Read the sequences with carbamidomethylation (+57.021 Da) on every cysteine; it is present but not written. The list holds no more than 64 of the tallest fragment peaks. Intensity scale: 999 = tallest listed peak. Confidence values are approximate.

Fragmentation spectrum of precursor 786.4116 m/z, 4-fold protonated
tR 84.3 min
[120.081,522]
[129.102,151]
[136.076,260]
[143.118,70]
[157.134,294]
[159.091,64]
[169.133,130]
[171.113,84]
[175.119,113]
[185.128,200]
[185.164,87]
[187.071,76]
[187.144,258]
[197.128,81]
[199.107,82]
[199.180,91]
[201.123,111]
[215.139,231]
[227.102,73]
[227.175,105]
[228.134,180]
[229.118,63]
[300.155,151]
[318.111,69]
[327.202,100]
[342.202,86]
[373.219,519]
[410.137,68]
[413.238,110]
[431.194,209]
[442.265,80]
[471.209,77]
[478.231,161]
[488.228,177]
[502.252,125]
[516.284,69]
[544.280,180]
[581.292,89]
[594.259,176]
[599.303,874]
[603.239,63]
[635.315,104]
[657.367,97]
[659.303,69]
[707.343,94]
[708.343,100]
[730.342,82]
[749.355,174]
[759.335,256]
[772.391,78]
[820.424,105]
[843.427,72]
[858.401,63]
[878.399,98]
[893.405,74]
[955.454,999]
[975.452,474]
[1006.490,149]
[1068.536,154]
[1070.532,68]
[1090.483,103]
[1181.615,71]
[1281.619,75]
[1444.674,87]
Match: ALIDMYIEGIADLGEMILLLPVCPPEEK (prob. 90%)
Chemical formula: C142H232N30O43S3 | Theoretical neutral mass: 3141.6052 Da | Backbone bonds with an ion: 13 of 27 | From protein: Glutathione S-transferase A1 (GSTA1, P08263)
Assigned peaks: {"502.252": "y(4)", "599.303": "y(5)", "300.155": "y(5)^2", "759.335": "y(6)", "858.401": "y(7)", "955.454": "y(8)", "478.231": "y(8)^2", "1068.536": "y(9)", "1181.615": "y(10)", "185.128": "b(2)", "413.238": "b(4)", "544.280": "b(5)", "707.343": "b(6)", "820.424": "b(7)", "1006.490": "b(9)", "129.102": "y(1)-18", "581.292": "y(5)-18", "157.134": "a(2)", "516.284": "a(5)", "143.118": "internal GI-28", "169.133": "internal PV-28", "171.113": "internal GI", "187.071": "internal EG", "197.128": "internal PV", "199.107": "internal PE-28", "199.180": "internal LI-28", "201.123": "internal ID-28", "227.102": "internal PE", "227.175": "internal LI", "229.118": "internal ID", "318.111": "internal GEM", "342.202": "internal LID", "410.137": "internal DMY", "431.194": "internal LGEM", "136.076": "imm. Y"}

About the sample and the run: Organism of origin: Homo sapiens. Sample details: clinical group: histologically normal; time: fetal; material: testis; extract: basic reversed-phase peptide fractionation; method: basic reversed-phase fractionation, LTQ Orbitrap Elite; fraction: 02. Proteins were cut into peptides with trypsin. Peptide fragmentation: HCD.